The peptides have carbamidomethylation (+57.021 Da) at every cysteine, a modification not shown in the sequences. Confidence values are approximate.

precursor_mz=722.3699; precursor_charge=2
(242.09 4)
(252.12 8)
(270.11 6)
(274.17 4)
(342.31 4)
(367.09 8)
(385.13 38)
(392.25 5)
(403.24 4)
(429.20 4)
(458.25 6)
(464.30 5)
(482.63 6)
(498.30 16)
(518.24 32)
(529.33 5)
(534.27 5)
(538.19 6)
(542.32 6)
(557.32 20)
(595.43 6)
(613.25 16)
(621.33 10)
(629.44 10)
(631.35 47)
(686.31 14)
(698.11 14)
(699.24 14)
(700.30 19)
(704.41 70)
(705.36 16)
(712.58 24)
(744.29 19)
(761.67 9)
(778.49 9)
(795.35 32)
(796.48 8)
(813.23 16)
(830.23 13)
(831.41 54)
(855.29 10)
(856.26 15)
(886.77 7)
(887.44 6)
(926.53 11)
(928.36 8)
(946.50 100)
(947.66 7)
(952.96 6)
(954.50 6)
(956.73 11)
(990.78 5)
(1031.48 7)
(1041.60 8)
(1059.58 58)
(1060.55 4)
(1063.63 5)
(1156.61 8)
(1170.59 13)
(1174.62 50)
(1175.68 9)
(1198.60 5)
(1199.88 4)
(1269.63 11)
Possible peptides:
1. (ac)-NLDLDSIIDEVR (strong)
Modified residues: acetylation on the N-terminus; Chemical formula: C61H102N16O24; Precursor error: -0.0 ppm; Share of listed intensity explained: 60%; Bonds covered: 10 of 11; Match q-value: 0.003; Precursor neutral mass: 1442.725 Da
Peak labels:
(242.09 4) a2
(252.12 8) b2-H2O
(270.11 6) b2
(274.17 4) y2
(342.31 4) ?
(367.09 8) b3-H2O
(385.13 38) b3
(392.25 5) ?
(403.24 4) y3
(429.20 4) ?
(458.25 6) ?
(464.30 5) ?
(482.63 6) ?
(498.30 16) b4
(518.24 32) y4
(529.33 5) ?
(534.27 5) ?
(538.19 6) ?
(542.32 6) ?
(557.32 20) ?
(595.43 6) ?
(613.25 16) b5
(621.33 10) ?
(629.44 10) ?
(631.35 47) y5
(686.31 14) ?
(698.11 14) ?
(699.24 14) ?
(700.30 19) b6
(704.41 70) ?
(705.36 16) ?
(712.58 24) ?
(744.29 19) y6
(761.67 9) ?
(778.49 9) ?
(795.35 32) b7-H2O
(796.48 8) b7-H2O iso1
(813.23 16) ?
(830.23 13) ?
(831.41 54) y7
(855.29 10) ?
(856.26 15) ?
(886.77 7) ?
(887.44 6) ?
(926.53 11) b8
(928.36 8) ?
(946.50 100) y8
(947.66 7) y8 iso1
(952.96 6) ?
(954.50 6) ?
(956.73 11) ?
(990.78 5) ?
(1031.48 7) ?
(1041.60 8) b9 or y9-H2O
(1059.58 58) y9
(1060.55 4) y9 iso1
(1063.63 5) ?
(1156.61 8) y10-H2O
(1170.59 13) b10
(1174.62 50) y10
(1175.68 9) y10 iso1
(1198.60 5) ?
(1199.88 4) ?
(1269.63 11) b11

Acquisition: The peptides come from proteins digested with trypsin. Acquired on LTQ Orbitrap Velos. Fragment tolerance: 0.5 m/z.